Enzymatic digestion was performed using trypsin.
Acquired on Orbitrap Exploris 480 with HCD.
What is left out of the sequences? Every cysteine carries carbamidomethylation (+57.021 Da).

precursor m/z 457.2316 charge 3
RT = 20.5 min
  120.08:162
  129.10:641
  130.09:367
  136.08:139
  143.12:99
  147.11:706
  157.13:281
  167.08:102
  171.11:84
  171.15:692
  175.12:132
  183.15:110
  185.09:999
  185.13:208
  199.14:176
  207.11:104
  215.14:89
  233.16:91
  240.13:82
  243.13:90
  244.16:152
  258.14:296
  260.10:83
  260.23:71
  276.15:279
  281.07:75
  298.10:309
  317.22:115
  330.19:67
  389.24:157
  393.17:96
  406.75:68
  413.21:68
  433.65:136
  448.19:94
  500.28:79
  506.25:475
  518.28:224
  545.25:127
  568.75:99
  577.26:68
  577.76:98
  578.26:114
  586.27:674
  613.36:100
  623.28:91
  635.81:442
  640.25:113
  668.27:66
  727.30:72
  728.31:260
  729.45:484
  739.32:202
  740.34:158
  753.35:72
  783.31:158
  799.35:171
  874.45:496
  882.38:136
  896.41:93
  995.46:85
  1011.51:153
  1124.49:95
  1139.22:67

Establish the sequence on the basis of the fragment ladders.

The 3+ precursor at m/z 457.2316 corresponds to a neutral mass of 1368.673 Da.

Start at 19.018 (water plus a proton) and follow the y series from the C-terminus:
y1 147.11: +128.09 = K
y2 276.15: +129.04 = E
y3 389.24: +113.09 = L/I
y4 518.28: +129.04 = E
y(n) 874.45: +356.17 = an unread stretch
y(n) 1011.51: +137.06 = H
Last y ion to whole peptide (MH+): 358.17 = an unread stretch

From the N-terminus, the b series, with one proton (1.007) as its origin:
b2 199.14: +198.13 = tentatively V + V
b(n) 739.32: +540.18 = an unread stretch

Between the cleavages of b 199.14 and y 1011.51, by the precursor mass: 160.04 = C(+57.02)
Between the cleavages of b 739.32 and y 874.45, by the precursor mass: 243.08 = a gap, perhaps D + Q, or E + N, or G + W
Between the cleavages of b 739.32 and y 518.28, by the precursor mass: 113.09 = L/I

Partial sequence: <gap 198.13>CH<gap 243.08>LELEK. Leu and Ile weigh the same, so both are written L.

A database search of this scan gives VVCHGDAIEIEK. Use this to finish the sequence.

198.13 Da is VV, whose residues add up to 198.137.
243.08 Da is GDA, whose residues add up to 243.086.
Calculated mass 1368.671 Da; observed 1368.673 Da.

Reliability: 99%
Annotation: y1-H2O (129.10) | y1-NH3 (130.09) | y1 (147.11) | internal-AI-CO (157.13) | a2 (171.15) | internal-AI (185.13) | b2 (199.14) | internal-IE-CO (215.14) | internal-IE (243.13) | y2-H2O (258.14) | internal-VC (260.10) | y2 (276.15) | internal-CH (298.10) | y3 (389.24) | y9++ (506.25) | y4 (518.28) | y10-H2O++ (577.26) | y10-NH3++ (577.76) | y10-NH3++ iso1 (578.26) | y10++ (586.27) | y11++ (635.81) | b7 (739.32) | y8 (874.45) | y9 (1011.51)